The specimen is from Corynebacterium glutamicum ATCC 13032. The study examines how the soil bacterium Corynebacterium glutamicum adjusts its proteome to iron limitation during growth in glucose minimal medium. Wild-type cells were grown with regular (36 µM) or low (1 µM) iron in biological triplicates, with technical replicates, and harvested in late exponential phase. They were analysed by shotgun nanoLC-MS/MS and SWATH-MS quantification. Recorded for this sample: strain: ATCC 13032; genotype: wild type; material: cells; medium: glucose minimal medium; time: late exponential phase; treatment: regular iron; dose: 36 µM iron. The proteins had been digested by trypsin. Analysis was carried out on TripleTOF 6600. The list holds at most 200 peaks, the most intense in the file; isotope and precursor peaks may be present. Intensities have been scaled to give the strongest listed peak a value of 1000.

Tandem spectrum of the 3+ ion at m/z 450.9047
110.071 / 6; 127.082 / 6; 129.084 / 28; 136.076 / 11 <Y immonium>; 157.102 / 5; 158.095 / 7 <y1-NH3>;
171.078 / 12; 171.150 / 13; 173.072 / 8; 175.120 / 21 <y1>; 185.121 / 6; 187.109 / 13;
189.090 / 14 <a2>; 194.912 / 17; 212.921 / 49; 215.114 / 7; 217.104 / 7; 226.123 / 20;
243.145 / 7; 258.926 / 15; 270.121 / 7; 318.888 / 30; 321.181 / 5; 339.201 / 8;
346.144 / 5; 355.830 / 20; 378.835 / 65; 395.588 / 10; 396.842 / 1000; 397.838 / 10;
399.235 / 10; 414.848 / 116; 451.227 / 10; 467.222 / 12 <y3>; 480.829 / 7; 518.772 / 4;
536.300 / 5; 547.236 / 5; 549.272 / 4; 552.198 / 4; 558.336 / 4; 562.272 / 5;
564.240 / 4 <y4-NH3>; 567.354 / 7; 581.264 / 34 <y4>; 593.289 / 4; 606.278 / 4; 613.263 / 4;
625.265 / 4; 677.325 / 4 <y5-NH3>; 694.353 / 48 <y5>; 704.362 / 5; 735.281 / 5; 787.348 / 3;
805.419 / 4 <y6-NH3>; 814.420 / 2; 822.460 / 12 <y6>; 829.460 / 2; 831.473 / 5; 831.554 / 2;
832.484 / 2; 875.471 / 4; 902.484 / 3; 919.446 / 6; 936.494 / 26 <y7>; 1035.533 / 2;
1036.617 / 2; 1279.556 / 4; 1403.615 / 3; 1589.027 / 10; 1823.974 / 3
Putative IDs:
  TDVVNKINYER: 90%
PTMs: none | Chemical formula: C58H95N17O20 | Monoisotopic mass: 1349.6939 Da | Error: -1.2 ppm | Matched intensity: 11% | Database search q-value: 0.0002 | Taxon: Corynebacterium glutamicum | Order not fixed by the main ion series: T1-V4, Y9-E10